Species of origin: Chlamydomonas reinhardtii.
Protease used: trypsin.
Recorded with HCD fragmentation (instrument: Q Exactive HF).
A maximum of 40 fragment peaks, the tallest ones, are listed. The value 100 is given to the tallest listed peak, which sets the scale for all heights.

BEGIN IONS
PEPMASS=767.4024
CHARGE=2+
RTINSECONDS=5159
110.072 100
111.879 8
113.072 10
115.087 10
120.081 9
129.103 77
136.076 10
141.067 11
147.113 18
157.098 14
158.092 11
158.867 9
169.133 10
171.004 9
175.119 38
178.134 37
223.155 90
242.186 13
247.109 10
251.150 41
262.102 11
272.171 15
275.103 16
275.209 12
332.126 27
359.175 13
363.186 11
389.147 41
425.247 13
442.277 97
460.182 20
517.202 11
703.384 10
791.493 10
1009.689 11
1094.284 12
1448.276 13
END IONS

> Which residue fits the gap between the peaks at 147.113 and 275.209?
The observed gap, 128.096, agrees with the residue mass of lysine (K), 128.095.

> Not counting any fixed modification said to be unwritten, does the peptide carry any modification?
Reportable modification: yes; cyclisation to pyroglutamate on the N-terminus.

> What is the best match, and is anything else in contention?
[-17.0265]-QYGGAGVQTVSDLKK (prob. 99%)

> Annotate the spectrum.
y(1) 147.11, y(2) 275.21, b(2) 275.10, b(3) 332.13, b(4) 389.15, b(5) 460.18, b(6) 517.20, y(1)-18 129.10, a(2) 247.11, immonium Y 136.08